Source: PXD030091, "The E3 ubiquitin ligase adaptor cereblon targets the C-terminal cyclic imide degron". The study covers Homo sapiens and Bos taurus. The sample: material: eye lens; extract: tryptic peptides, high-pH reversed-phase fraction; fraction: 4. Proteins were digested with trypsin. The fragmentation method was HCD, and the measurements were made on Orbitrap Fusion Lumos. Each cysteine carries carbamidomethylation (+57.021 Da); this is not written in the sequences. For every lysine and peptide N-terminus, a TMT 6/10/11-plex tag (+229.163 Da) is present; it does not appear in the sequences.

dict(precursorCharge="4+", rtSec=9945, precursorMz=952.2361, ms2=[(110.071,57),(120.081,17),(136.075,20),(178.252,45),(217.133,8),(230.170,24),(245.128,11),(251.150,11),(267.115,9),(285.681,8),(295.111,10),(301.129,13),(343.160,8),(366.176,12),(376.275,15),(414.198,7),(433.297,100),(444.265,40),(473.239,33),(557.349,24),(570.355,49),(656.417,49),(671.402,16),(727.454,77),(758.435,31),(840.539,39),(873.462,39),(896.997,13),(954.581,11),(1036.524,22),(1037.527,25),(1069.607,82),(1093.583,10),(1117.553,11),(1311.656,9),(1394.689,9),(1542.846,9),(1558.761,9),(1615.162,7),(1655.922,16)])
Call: VDIVAINDPFIDLHYMVYM[+15.9949]FQYDSTHGK - 50% or VDIVAINDPFIDLHYM[+15.9949]VYMFQYDSTHGK - 40%
Identified fragments (top candidate):
- y2+, 433.30
- b8+, 1069.61
- b5+, 727.45
- immonium H, 110.07
- b4+, 656.42
- y3+, 570.36
- b2+, 444.27
- b6+, 840.54
- y6+, 873.46
- int. DPFI, 473.24
- y5+, 758.44
- y7+ isotope, 1037.53
- cleaved tag, 230.17
- b3+, 557.35
- y7+, 1036.52
- immonium Y, 136.08
- immonium F, 120.08
- y4+, 671.40
- y1+, 376.28
- int. HY, 301.13
- int. DLH, 366.18
- int. PF, 245.13
- b7+, 954.58
- int. LH, 251.15
- int. YM, 295.11
- y10-CH4SO+, 1394.69
- y9+, 1311.66
- int. YM-CO, 267.12
- y3++, 285.68
- int. IND, 343.16
- int. PF-CO, 217.13
- int. AIND, 414.20